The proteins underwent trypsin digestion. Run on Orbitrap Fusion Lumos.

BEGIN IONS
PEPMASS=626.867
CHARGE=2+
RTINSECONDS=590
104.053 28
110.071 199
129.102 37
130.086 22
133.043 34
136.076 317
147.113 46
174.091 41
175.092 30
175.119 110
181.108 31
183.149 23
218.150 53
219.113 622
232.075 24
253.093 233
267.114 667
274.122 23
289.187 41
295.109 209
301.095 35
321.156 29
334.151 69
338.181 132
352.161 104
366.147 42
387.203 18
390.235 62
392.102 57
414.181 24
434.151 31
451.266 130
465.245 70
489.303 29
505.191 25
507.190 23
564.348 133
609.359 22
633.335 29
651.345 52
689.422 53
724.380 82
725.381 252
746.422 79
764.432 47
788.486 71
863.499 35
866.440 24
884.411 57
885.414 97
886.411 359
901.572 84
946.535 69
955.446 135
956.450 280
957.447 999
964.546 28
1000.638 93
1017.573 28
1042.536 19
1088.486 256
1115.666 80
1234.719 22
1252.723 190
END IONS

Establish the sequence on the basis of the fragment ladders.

The precursor ion at m/z 626.867 carries charge 2+, so its neutral mass is 1251.719 Da.

y ladder from the C-terminus, baseline water + proton = 19.018:
y1 147.113: +128.095 = K
y2 218.150: +71.037 = A
y3 289.187: +71.037 = A
y4 390.235: +101.048 = T
y5 489.303: +99.068 = V
y7 689.422: +200.119 = possibly L/I + S, or T + V (order not shown)
y8 788.486: +99.064 = V
y9 901.572: +113.086 = L/I
y10 1000.638: +99.066 = V
y11 1115.666: +115.028 = D
From the last y ion to the intact peptide (MH+): 137.06 = H

b-ion series, N-terminus onward, starting at 1.007 (a proton):
b2 253.093: +252.086 = possibly D + H (order not shown)
b3 352.161: +99.068 = V
b4 465.245: +113.084 = L/I
b6 651.345: +186.100 = possibly S + V (order not shown)
b7 764.432: +113.087 = L/I
b8 863.499: +99.067 = V
b9 964.546: +101.047 = T
Mass difference, last b ion to MH+ minus H2O: 270.17 = a stretch that the mass alone does not identify

b 651.345 plus y 689.422 differs from the neutral mass plus two protons by 87.03 = S

Matched to HDVIVSIVTAAK, 1251.719 Da calc. Note that the steps do not separate L from I.

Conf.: 99%
Marked peaks:
imm H	110.071
y1-H2O+	129.102
y1-NH3+	130.086
y1+	147.113
y2+	218.150
b2+	253.093
y3+	289.187
b3-H2O+	334.151
b3+	352.161
y4+	390.235
b4+	465.245
y5+	489.303
b6-H2O+	633.335
b6+	651.345
y7+	689.422
b7-H2O+	746.422
b7+	764.432
y8+	788.486
b8+	863.499
y9+	901.572
b9-H2O+	946.535
b9+	964.546
y10+	1000.638
b10-H2O+	1017.573
y11+	1115.666
prec+	1252.723